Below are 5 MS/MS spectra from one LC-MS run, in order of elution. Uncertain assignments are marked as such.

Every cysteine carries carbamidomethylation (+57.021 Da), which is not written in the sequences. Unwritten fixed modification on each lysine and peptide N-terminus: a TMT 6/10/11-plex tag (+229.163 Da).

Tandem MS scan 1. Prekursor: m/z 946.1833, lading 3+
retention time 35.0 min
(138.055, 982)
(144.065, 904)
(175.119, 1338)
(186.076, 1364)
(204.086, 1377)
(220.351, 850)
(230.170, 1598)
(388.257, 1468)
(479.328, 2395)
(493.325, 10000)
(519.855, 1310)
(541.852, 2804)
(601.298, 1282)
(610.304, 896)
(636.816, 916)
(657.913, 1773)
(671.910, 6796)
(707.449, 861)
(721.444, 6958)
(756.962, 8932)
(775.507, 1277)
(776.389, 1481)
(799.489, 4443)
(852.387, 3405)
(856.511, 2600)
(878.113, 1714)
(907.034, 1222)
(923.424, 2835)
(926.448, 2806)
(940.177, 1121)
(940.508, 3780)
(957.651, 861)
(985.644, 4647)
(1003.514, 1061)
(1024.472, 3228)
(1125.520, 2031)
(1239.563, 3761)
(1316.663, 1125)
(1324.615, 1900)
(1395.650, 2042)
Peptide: STKPLPPYVGVNTTAGTASEMTR (leaning)
Peaks accounted for: {"493.33": "b5++", "721.44": "b9++", "671.91": "b8++", "985.64": "b5", "799.49": "b11++", "940.51": "precursor-NH3+++", "1239.56": "y12", "852.39": "y8", "1024.47": "y10", "923.42": "y9", "926.45": "y18++", "541.85": "b6++", "856.51": "b12++", "1395.65": "y14", "1125.52": "y11", "230.17": "tag ion", "388.26": "b3++", "175.12": "y1", "775.51": "b3", "907.03": "b13++", "940.18": "precursor-H2O+++", "957.65": "a5"}

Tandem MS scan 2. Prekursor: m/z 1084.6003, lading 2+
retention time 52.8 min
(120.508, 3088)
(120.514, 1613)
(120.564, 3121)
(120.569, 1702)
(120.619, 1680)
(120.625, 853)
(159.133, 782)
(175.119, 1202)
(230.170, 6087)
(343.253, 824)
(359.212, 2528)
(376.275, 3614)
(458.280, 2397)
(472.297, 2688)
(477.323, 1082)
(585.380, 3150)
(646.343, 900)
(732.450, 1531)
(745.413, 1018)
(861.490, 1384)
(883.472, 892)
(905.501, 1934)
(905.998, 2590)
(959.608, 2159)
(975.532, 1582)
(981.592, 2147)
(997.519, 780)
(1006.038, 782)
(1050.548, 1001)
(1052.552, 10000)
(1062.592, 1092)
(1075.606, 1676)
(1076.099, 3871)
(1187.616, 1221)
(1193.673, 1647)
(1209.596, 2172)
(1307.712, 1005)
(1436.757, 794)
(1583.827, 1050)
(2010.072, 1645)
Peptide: ELLFENPDIAANLTK with a sodium ion in place of a proton (+21.982 Da); the site is not settled (fairly confident)
Peaks accounted for: {"230.17": "tag ion", "1076.10": "precursor-NH3++", "376.28": "y1", "585.38": "b3", "472.30": "b2", "906.00": "y14++ iso1", "359.21": "b1", "1209.60": "b8", "959.61": "y7", "905.50": "y14++", "1075.61": "precursor-H2O++", "1193.67": "y9", "975.53": "b6", "732.45": "b4", "861.49": "b5", "477.32": "y2", "1583.83": "y12", "1307.71": "y10", "1436.76": "y11"}

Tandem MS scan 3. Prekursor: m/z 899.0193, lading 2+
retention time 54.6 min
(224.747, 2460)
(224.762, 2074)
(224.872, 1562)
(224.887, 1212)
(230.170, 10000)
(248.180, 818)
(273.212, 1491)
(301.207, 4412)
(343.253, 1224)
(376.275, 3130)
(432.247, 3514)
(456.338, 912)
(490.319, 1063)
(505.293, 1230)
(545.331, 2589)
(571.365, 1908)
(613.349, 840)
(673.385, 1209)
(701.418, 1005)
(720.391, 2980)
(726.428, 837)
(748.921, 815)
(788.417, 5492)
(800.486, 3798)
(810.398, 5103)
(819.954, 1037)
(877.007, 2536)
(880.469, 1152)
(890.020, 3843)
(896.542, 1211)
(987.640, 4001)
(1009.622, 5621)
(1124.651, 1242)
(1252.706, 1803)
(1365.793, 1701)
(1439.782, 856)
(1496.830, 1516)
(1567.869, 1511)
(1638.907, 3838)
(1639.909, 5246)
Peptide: no reliable match

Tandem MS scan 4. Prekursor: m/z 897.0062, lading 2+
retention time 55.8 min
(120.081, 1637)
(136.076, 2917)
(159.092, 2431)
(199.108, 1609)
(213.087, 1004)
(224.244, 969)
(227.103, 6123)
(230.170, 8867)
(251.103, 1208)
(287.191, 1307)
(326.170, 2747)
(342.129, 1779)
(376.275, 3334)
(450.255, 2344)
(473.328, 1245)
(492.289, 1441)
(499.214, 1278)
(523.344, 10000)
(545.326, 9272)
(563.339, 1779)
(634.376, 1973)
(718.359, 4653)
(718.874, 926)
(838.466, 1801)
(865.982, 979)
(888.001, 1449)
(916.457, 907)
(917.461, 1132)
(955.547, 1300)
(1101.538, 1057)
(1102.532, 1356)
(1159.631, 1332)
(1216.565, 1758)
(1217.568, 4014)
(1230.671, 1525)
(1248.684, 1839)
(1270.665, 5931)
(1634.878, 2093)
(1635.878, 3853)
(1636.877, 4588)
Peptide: GYLAGFPVVDFK and a sodium ion in place of a proton (+21.982 Da), position not fixed by the fragments (fairly confident)
Peaks accounted for: {"523.34": "y2", "545.33": "b3-H2O", "230.17": "tag ion", "1270.67": "b10", "376.28": "y1", "136.08": "immonium Y", "450.26": "b2", "634.38": "b4", "838.47": "b6", "563.34": "b3", "120.08": "immonium F", "1230.67": "y9", "888.00": "precursor-H2O++", "1159.63": "y8", "287.19": "b1", "955.55": "y6"}

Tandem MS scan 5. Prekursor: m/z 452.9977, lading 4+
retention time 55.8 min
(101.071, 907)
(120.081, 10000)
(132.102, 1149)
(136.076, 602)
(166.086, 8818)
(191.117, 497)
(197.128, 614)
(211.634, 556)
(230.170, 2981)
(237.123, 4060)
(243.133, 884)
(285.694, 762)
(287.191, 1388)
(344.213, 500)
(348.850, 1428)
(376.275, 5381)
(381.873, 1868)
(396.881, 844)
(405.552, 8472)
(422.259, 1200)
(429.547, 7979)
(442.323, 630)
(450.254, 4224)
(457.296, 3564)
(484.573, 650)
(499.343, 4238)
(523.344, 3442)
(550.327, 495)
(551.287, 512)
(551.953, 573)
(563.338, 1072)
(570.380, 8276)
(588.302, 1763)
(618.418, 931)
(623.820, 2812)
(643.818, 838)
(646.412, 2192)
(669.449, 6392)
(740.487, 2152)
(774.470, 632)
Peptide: GYLAGFPVVDFK with a calcium ion in place of two protons (+37.947 Da); the site is not settled (fairly confident)
Peaks accounted for: {"120.08": "immonium F", "376.28": "y1", "450.25": "b2", "523.34": "y2", "230.17": "tag ion", "623.82": "y9++", "588.30": "y8++", "287.19": "b1", "422.26": "a2", "563.34": "b3", "136.08": "immonium Y"}

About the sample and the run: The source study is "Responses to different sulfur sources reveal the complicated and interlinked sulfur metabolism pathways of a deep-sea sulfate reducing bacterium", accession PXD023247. The sample under study is from Oceanidesulfovibrio marinus. Sample details: run type: fraction series; strain: CS1; material: cells. Proteolysis: trypsin. The fragmentation method was HCD, and the measurements were made on Q Exactive Plus.